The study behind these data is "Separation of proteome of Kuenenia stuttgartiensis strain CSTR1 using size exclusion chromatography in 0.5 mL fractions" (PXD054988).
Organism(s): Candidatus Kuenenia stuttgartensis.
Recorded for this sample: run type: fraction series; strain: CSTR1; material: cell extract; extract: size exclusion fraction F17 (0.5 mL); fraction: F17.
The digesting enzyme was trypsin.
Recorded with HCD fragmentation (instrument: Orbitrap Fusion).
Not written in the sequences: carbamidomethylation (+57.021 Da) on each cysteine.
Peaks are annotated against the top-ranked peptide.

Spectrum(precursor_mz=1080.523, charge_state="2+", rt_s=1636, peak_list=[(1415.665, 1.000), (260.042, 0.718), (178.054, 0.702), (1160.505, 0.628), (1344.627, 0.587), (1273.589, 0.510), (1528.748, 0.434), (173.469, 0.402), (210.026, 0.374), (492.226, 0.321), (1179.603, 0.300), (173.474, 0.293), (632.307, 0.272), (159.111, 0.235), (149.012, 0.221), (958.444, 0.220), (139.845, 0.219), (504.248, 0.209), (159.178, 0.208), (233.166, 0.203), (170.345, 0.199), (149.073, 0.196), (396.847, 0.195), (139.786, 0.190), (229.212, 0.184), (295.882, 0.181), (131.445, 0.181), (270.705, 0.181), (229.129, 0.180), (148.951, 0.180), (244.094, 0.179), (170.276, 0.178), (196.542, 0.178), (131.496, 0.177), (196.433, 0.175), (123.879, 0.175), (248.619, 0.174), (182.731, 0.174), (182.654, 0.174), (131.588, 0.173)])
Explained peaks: 492.226 (y4); 958.444 (y8); 1160.505 (y10 +SD); 1273.589 (y11 +L); 1344.627 (y12 +A); 1415.665 (y13 +A); 1528.748 (y14 +I); 504.248 (b4); 632.307 (b6 +GA); 233.166 (a2); 244.094 (int. DGA)
Matches:
- FIQDGAIAALSDETHVGEMR, high, 90%
Modifications: none; Formula: C92H146N26O32S; Cleavages seen: 8 of 19; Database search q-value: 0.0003; From protein: LL-diaminopimelate aminotransferase (dapC, Q1Q3U7); Protein positions: 273-292; Precursor neutral mass: 2159.031 Da; Order taken from the database: F1-D4, G5-A6, S11-D12, E13-V16, G17-R20